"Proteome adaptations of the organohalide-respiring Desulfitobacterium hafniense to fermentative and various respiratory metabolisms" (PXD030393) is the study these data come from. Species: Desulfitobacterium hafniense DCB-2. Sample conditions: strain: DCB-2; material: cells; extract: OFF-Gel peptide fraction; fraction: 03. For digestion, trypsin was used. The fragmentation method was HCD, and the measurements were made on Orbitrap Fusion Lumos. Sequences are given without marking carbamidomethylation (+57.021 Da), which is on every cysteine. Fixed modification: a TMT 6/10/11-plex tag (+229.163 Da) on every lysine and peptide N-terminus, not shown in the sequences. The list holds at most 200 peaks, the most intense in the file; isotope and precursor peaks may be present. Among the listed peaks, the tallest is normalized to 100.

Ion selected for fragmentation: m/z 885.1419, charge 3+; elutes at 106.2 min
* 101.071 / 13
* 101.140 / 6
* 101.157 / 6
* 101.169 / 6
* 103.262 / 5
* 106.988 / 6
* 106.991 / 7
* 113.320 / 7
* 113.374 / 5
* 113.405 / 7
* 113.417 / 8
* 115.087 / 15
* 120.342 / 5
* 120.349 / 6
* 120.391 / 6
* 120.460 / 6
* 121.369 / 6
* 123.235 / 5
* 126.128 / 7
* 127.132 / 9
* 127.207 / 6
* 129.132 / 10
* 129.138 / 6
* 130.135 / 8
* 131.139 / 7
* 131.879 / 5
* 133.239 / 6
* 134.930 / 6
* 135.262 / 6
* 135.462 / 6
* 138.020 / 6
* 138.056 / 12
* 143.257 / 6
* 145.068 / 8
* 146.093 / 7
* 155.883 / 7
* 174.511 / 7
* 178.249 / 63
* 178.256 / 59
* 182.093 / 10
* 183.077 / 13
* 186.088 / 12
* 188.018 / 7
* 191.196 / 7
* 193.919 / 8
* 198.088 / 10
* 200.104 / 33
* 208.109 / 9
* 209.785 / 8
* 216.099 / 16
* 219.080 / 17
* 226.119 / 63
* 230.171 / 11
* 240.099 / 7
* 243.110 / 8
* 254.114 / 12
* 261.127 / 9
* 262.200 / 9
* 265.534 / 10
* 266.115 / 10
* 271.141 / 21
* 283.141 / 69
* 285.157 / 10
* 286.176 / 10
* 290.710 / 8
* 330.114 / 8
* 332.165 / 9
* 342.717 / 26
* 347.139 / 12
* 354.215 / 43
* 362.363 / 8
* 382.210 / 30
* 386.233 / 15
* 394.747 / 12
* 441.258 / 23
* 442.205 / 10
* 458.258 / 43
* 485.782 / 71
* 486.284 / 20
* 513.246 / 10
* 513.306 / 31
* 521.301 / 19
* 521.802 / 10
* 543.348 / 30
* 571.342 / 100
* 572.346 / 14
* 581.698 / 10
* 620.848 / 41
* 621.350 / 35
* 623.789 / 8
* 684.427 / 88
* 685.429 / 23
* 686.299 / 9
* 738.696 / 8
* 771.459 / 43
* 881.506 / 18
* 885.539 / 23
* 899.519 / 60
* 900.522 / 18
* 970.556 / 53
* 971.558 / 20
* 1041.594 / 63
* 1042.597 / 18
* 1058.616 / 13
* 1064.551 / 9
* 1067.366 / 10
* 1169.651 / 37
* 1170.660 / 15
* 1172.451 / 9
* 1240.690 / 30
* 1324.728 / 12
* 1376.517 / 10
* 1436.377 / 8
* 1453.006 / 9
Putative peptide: NNILSQAAQAM[Oxidation]LAQANQQPQGVL
Match confidence: very likely, 90%
Modified residues: oxidation on M11; Chemical formula: C109[13C]4H190N33[15N]O37S; Calculated mass: 2652.3856 Da; Matched intensity: 46%; Bonds covered: 10 of 22; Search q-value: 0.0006; Precursor neutral mass: 2652.404 Da; Residues whose order the peaks leave open: N1-N2, M11-Q18, P19-L23
Fragment ions: [(101.07, "Q immonium"), (126.13, "reporter ion"), (127.13, "reporter ion"), (129.13, "reporter ion"), (129.14, "reporter ion"), (130.14, "reporter ion"), (131.14, "reporter ion"), (230.17, "intact tag"), (271.14, "internal QAA"), (283.14, "internal PQG"), (285.16, "internal QGV"), (332.17, "internal AM[Oxidation]L"), (347.14, "internal QAM[Oxidation]"), (382.21, "internal PQGV"), (442.21, "internal QANQ"), (458.26, "b2"), (513.31, "y5"), (543.35, "a3"), (571.34, "b3"), (572.35, "b3 13C"), (684.43, "b4"), (685.43, "b4 13C"), (771.46, "b5"), (881.51, "b6-H2O"), (899.52, "b6"), (900.52, "b6 13C"), (970.56, "b7"), (971.56, "b7 13C"), (1041.59, "b8"), (1042.60, "b8 13C"), (1169.65, "b9"), (1170.66, "b9 13C"), (1240.69, "b10")]